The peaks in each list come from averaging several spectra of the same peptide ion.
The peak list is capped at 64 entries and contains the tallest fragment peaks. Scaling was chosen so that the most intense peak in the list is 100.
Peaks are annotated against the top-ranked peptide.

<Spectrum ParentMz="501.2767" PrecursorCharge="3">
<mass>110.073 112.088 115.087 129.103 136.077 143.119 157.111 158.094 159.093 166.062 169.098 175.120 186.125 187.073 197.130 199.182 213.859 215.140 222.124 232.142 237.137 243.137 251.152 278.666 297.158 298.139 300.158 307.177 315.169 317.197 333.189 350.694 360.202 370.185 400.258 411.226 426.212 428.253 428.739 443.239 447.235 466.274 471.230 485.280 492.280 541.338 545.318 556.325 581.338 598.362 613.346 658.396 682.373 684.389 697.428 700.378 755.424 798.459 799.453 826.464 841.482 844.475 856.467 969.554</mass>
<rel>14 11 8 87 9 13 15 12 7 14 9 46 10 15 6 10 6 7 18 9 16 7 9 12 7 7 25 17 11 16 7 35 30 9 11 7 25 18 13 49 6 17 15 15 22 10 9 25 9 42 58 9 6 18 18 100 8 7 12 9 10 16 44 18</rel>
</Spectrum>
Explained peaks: 112.09: Imm-R-NH3 | 157.11: y1-H2O | 158.09: y1-NH3 | 169.10: b2-NH3 | 175.12: y1 | 186.13: b2 | 232.14: y2 | 297.16: b3-H2O | 298.14: b3-NH3 | 300.16: int GEI | 315.17: b3 | 360.20: y4 | 400.26: a4 | 411.23: b4-NH3 | 428.25: b4 | 541.34: b5 | 581.34: b6-NH3 | 598.36: b6 | 697.43: b7 | 841.48: b9
Best hit: KGEILGVSGLM(+57.02)GAGR
How sure: firm
Mods: carbamidomethylation on M11
Share of listed intensity explained: 27%
Backbone bonds with an ion: 10 of 14
Species: Escherichia coli

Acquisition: organism=Escherichia coli. Fragmentation method: HCD.